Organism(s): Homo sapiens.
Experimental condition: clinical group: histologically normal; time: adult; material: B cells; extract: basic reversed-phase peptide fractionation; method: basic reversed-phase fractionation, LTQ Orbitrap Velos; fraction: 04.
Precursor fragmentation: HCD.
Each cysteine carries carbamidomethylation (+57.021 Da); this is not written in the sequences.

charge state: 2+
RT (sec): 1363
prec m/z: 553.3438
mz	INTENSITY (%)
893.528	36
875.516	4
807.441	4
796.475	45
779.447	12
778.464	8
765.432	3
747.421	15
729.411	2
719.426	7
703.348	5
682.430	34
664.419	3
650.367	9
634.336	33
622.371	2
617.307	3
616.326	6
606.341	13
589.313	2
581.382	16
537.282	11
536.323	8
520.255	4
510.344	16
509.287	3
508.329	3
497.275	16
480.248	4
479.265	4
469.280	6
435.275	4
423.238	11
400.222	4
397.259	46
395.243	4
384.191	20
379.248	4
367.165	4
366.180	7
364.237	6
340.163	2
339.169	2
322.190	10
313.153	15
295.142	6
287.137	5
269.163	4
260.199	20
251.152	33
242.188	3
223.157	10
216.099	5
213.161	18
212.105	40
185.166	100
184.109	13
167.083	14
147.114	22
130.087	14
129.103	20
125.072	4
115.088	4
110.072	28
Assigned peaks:
m/z 147.11: y1
m/z 260.20: y2
m/z 397.26: y3
m/z 510.34: y4
m/z 581.38: y5
m/z 682.43: y6
m/z 796.48: y7
m/z 893.53: y8
m/z 213.16: b2
m/z 129.10: y1-18
m/z 130.09: y1-17
m/z 242.19: y2-18
m/z 379.25: y3-18
m/z 664.42: y6-18
m/z 778.46: y7-18
m/z 779.45: y7-17
m/z 875.52: y8-18
m/z 185.17: a2
m/z 184.11: int(PN-28)
m/z 212.11: int(PN)
m/z 216.10: int(NT)
m/z 223.16: int(LH-28)
m/z 251.15: int(LH)
m/z 287.14: int(NTA)
m/z 295.14: int(PNT-18)
m/z 313.15: int(PNT)
m/z 322.19: int(ALH)
m/z 364.24: int(LHL)
m/z 384.19: int(PNTA)
m/z 400.22: int(NTAL)
m/z 423.24: int(TALH)
m/z 435.28: int(ALHL)
m/z 497.28: int(PNTAL)
m/z 634.34: int(PNTALH)
m/z 110.07: imm H
Best candidate: VLPNTALHLK
Confidence: 99%
Chemical formula: C51H88N14O13
Precursor error: +6.8 ppm
Explained intensity: 81%
Bonds covered: 8 of 9
Species: Homo sapiens
Residues the ladder does not order: V1-L2